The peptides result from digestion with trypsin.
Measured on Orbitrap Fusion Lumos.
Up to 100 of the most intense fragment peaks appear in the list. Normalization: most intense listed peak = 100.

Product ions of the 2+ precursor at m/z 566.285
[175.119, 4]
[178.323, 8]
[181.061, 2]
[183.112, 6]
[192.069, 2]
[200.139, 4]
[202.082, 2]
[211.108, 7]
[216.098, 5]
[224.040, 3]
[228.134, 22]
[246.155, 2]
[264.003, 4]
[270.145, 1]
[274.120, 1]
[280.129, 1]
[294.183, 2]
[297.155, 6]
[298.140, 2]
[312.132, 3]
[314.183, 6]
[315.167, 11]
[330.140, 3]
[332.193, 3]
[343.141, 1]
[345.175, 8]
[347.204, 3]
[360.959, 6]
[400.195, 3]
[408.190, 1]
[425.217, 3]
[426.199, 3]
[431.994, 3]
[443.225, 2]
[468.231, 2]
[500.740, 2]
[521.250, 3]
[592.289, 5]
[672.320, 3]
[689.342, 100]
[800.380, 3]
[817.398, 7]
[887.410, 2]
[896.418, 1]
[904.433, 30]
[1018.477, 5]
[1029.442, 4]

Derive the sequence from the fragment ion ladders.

The neutral mass calculated from the precursor m/z 566.285 and charge 2+ is 1130.555 Da.

y ions in order from the C-terminus, measured from water plus a proton (19.018):
y1 175.119: +156.101 = R
y2 246.155: +71.036 = A
y3 347.204: +101.049 = T
y4 521.250: +174.046 = C(+71.04)
y5 592.289: +71.039 = A
y6 689.342: +97.053 = P
y7 817.398: +128.056 = Q
y8 904.433: +87.035 = S
y9 1018.477: +114.044 = N
Between the last y ion and the whole peptide (MH+): 113.09 = L/I

The b series is read from the N-terminus and starts from a proton (1.007):
b2 228.134: +227.127 = a gap that may be A + R, or L/I + N, or Q + V (this step gives no order)
b3 315.167: +87.033 = S
b4 443.225: +128.058 = Q

So the match is LNSQPAC[Propionamide]TAR, and its mass works out to 1130.550 Da. Caveat: nothing in these steps tells L from I.

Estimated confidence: 99%
Ions assigned: y6 (689.342) | y8 (904.433) | b2 (228.134) | b3 (315.167) | y6^2 (345.175) | y7 (817.398) | b2-17 (211.108) | b3-18 (297.155) | internal SQ (216.098) | y5 (592.289) | y9 (1018.477) | a2 (200.139) | y1 (175.119) | y6-17 (672.320) | y4 (521.250) | internal NSQ-18 (312.132) | y3 (347.204) | b4-18 (425.217) | y7-17 (800.380) | b4-17 (426.199) | internal NSQ (330.140) | y7-18^2 (400.195) | b3-17 (298.140) | internal NS (202.082) | y2 (246.155) | b4 (443.225) | y9-18^2 (500.740) | y8-17 (887.410)